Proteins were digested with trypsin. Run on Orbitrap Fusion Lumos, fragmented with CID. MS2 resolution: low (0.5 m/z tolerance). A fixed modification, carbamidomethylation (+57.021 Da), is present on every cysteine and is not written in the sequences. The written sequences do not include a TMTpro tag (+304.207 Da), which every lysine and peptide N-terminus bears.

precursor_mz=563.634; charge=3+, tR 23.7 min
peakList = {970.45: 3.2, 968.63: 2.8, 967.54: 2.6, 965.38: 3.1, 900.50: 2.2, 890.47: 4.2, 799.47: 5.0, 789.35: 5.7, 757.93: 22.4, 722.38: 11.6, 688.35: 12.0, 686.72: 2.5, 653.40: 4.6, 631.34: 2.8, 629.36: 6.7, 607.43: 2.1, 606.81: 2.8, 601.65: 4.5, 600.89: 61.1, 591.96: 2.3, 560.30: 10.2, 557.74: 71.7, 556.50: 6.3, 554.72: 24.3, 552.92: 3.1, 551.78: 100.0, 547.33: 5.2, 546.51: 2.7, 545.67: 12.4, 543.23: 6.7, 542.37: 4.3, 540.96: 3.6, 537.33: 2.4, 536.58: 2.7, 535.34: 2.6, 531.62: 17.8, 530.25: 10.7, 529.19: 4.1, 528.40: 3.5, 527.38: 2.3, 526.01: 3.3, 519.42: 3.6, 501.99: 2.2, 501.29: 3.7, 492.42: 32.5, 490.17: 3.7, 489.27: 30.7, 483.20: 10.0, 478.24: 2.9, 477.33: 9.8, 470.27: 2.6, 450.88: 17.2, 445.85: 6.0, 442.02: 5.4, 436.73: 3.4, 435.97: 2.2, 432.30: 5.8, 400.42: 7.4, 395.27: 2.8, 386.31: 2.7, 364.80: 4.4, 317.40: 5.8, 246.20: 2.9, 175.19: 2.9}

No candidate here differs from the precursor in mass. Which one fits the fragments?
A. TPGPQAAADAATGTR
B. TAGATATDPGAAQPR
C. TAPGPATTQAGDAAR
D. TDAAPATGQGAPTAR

TAPGPATTQAGDAAR, choice C.

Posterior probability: 0.99
Peak annotations:
precursor-H2O+++ 557.74
b10++ 600.89
b8-H2O++ 492.42
y5 489.27
b14++ 757.93
b7++ 450.88
y7 688.35
b13++ 722.38
y11++ 530.25
y6 560.30
b2 477.33
b11++ 629.36
y6-NH3 543.23
y9++ 445.85
y4 432.30
y8 789.35
b6 799.47
y9 890.47
b8++ 501.29
y5 iso1 490.17
b2 iso1 478.24
y1 175.19
y2 246.20
b4 631.34
y13++ 606.81
y8++ 395.27
b7 900.50